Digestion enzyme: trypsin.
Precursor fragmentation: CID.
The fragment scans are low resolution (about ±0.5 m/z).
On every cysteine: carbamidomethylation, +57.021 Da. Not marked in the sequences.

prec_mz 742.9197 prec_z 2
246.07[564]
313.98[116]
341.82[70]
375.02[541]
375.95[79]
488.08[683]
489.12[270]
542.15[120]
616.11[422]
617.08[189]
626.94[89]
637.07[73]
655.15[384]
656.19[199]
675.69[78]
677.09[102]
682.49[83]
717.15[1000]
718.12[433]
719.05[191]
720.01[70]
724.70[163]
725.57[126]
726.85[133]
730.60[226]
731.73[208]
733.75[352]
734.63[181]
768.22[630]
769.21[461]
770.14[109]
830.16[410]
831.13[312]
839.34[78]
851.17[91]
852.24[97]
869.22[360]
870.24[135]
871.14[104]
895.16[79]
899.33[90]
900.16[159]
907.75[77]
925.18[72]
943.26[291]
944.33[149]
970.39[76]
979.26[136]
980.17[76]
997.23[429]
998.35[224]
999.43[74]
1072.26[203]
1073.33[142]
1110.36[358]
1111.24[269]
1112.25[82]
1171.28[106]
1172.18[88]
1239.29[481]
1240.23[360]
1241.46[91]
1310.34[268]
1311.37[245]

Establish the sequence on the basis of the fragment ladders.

The 2+ precursor ion, m/z 742.9197, has neutral mass 1483.825 Da.

y ladder, starting at 19.018 for water plus a proton, read from the C-terminus:
y2 246.07: +227.05 = a mass that would fit A + R, or K/Q + V, or L/I + N
y3 375.02: +128.95 = E
y4 488.08: +113.06 = L/I
y5 616.11: +128.03 = K/Q
y6 717.15: +101.04 = T
y7 830.16: +113.01 = L/I
y8 943.26: +113.10 = L/I
y9 1072.26: +129.00 = E
y10 1171.28: +99.02 = V
Mass difference, last y ion to MH+: 313.55 = an unresolved gap

b ladder as read from the N-terminus, with a proton (1.007) as the base:
b? 313.98: +312.97 = an unresolved gap
b? 542.15: +228.17 = a mass that would fit D + L/I, or E + V, or M + P, or N + N
b? 655.15: +113.00 = L/I
b? 768.22: +113.07 = L/I
b? 869.22: +101.00 = T
b? 997.23: +128.01 = K/Q
b? 1110.36: +113.13 = L/I
b? 1239.29: +128.93 = E
b? 1310.34: +71.05 = A
From the last b ion up to MH+ less water: 156.48 = R

These singly charged ions give only part of the sequence: [312.97 Da]VELLT(K/Q)LEAR. L stands for leucine or isoleucine, which have the same mass.

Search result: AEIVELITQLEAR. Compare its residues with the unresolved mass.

Gap 312.97 -> AEI (313.164)
Total: 1483.825 Da calculated, 1483.825 Da from the precursor.

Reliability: 99%
Ions assigned: 717.15 is y6, 488.08 is y4, 768.22 is b7, 246.07 is y2, 375.02 is y3, 1239.29 is b11, 718.12 is y6 iso1, 997.23 is b9, 616.11 is y5, 830.16 is y7, 655.15 is b6, 869.22 is b8, 1240.23 is b11 iso1, 1110.36 is b10, 733.75 is p-H2O++, 943.26 is y8, 489.12 is y4 iso1, 1111.24 is b10 iso1, 1310.34 is b12, 1311.37 is b12 iso1, 998.35 is b9 iso1, 1072.26 is y9, 656.19 is b6 iso1, 617.08 is y5 iso1, 944.33 is y8 iso1, 1073.33 is y9 iso1, 979.26 is b9-H2O, 870.24 is b8 iso1, 542.15 is b5, 313.98 is b3, 1171.28 is y10, 851.17 is b8-H2O, 1172.18 is y10 iso1, 375.95 is y3 iso1, 980.17 is b9-H2O iso1, 637.07 is b6-H2O, 925.18 is y8-H2O